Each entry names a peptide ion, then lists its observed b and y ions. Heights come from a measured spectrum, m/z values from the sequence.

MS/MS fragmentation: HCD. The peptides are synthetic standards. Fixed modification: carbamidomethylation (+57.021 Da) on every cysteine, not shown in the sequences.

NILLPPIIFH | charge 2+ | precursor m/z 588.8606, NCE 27
> {156.077, 18} y1
> {228.134, 514} b2
> {303.145, 31} y2
> {313.687, 2} y5++
> {341.218, 648} b3
> {362.213, 130} y6++
> {416.229, 34} y3
> {418.755, 8} y7++
> {454.302, 91} b4
> {529.313, 4} y4
> {551.355, 2} b5
> {626.366, 43} y5
> {723.419, 1000} y6
> {836.503, 188} y7
> {949.587, 231} y8

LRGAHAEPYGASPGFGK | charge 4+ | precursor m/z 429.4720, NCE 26
> {147.113, 41} y1
> {204.134, 98} y2
> {253.142, 649} y5++
> {268.159, 61} b5++
> {270.192, 3} b2
> {278.152, 3} b8+++
> {296.658, 112} y6++
> {303.677, 59} b6++
> {351.203, 111} y3
> {351.514, 11} b10+++
> {368.198, 502} b7++
> {398.251, 14} b4
> {404.204, 56} b12+++
> {408.224, 332} y4
> {416.725, 403} b8++
> {455.562, 4} b14+++
> {498.257, 156} b9++
> {505.277, 850} y5
> {526.767, 1000} b10++
> {535.310, 79} b5
> {562.286, 569} b11++
> {592.309, 163} y6
> {605.802, 93} b12++
> {663.346, 19} y7
> {720.367, 37} y8
> {735.390, 437} b7
> {1052.527, 8} b10

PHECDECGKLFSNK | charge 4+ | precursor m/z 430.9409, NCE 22
> {147.113, 43} y1
> {174.598, 3} y3++
> {182.584, 13} b3++
> {235.119, 203} b2
> {248.132, 18} y4++
> {261.156, 28} y2
> {262.600, 99} b4++
> {304.674, 27} y5++
> {318.501, 49} y8+++
> {320.113, 310} b5++
> {348.188, 161} y3
> {361.515, 18} y9+++
> {364.162, 66} b3
> {368.721, 18} y6++
> {371.808, 9} b9+++
> {384.634, 163} b6++
> {397.232, 348} y7++
> {399.857, 10} y10+++
> {453.201, 23} y11+++
> {464.650, 23} b7++
> {477.247, 1000} y8++
> {493.161, 4} b8++
> {495.256, 160} y4
> {496.215, 23} y12+++
> {524.192, 77} b4
> {541.769, 246} y9++
> {541.901, 18} y13+++
> {557.208, 64} b9++
> {599.282, 243} y10++
> {608.340, 109} y5
> {613.750, 77} b10++
> {639.219, 235} b5
> {679.297, 23} y11++
> {687.284, 13} b11++
> {730.800, 11} b12++
> {736.435, 5} y6
> {768.262, 77} b6
> {793.457, 19} y7
> {928.292, 10} b7
> {985.314, 18} b8

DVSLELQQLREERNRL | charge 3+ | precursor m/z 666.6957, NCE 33
> {132.102, 173} y1
> {215.103, 874} b2
> {279.677, 118} y4++
> {288.203, 71} y2
> {302.135, 466} b3
> {344.198, 481} y5++
> {402.246, 45} y3
> {408.720, 38} y6++
> {415.219, 32} b4
> {486.770, 48} y7++
> {543.312, 64} y8++
> {544.261, 54} b5
> {591.828, 36} b10++
> {607.342, 89} y9++
> {657.345, 27} b6
> {671.371, 277} y10++
> {687.390, 43} y5
> {727.913, 386} y11++
> {792.434, 580} y12++
> {848.976, 292} y13++
> {892.492, 1000} y14++

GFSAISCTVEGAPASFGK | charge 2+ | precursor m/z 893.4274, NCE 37
> {147.113, 58} y1
> {204.134, 165} y2
> {205.097, 198} b2
> {292.129, 247} b3
> {351.203, 216} y3
> {363.166, 120} b4
> {438.235, 253} y4
> {476.250, 22} b5
> {509.272, 60} y5
> {563.282, 10} b6
> {606.325, 1000} y6
> {677.362, 97} y7
> {734.383, 222} y8
> {863.426, 153} y9
> {962.494, 70} y10
> {1063.542, 56} y11
> {1223.573, 31} y12
> {1310.604, 85} y13
> {1423.689, 18} y14

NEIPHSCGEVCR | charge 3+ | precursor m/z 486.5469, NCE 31
> {175.119, 54} y1
> {217.613, 7} y3++
> {244.093, 136} b2
> {335.150, 52} y2
> {357.177, 29} b3
> {434.218, 89} y3
> {502.705, 451} y8++
> {551.232, 1000} y9++
> {563.261, 23} y4
> {607.774, 92} y10++
> {620.282, 98} y5
> {672.295, 15} y11++
> {780.313, 110} y6
> {867.345, 428} y7
> {1004.404, 68} y8
> {1101.456, 25} y9

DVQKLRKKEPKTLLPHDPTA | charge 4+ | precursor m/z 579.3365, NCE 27
> {191.103, 64} y2
> {215.103, 63} b2
> {288.155, 342} y3
> {343.161, 59} b3
> {403.182, 64} y4
> {432.235, 26} y8++
> {450.945, 227} b11+++
> {484.628, 142} b12+++
> {498.819, 41} b8++
> {522.323, 110} b13+++
> {540.241, 33} y5
> {546.806, 30} y10++
> {560.017, 474} b14+++
> {563.341, 233} b9++
> {592.368, 62} b15+++
> {595.332, 85} y11++
> {637.294, 296} y6
> {638.055, 100} b16+++
> {658.062, 30} y17+++
> {675.914, 198} b11++
> {676.397, 1000} b17+++
> {700.748, 161} y18+++
> {708.748, 71} b18+++
> {726.438, 43} b12++
> {742.430, 212} b19+++
> {750.378, 96} y7
> {782.980, 62} b13++
> {839.522, 80} b14++
> {863.462, 42} y8
> {964.510, 36} y9
> {1125.674, 34} b9

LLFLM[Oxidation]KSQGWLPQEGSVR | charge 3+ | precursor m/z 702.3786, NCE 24
> {175.119, 10} y1
> {227.175, 170} b2
> {374.244, 69} b3
> {386.701, 740} y7++
> {418.241, 44} y4
> {443.243, 102} y8++
> {487.328, 20} b4
> {489.278, 6} b8++
> {517.789, 8} b9++
> {536.283, 12} y9++
> {547.283, 59} y5
> {610.828, 171} b10++
> {628.823, 5} y11++
> {634.363, 35} b5
> {667.370, 189} b11++
> {675.342, 47} y6
> {715.897, 8} b12++
> {736.386, 30} y13++
> {762.458, 6} b6
> {772.395, 1000} y7
> {809.904, 70} y14++
> {844.447, 6} b14++
> {866.446, 104} y15++
> {885.479, 98} y8
> {939.980, 359} y16++
> {977.549, 20} b8
> {996.522, 26} y17++
> {1034.570, 37} b9
> {1071.558, 6} y9
> {1128.580, 25} y10
> {1220.650, 57} b10
> {1333.734, 111} b11

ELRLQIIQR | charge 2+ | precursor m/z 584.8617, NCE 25
> {175.119, 95} y1
> {399.235, 60} b3
> {416.262, 24} y3
> {520.340, 1000} y8++
> {657.404, 27} y5
> {753.462, 40} b6
> {770.488, 55} y6
> {866.546, 52} b7
> {994.604, 99} b8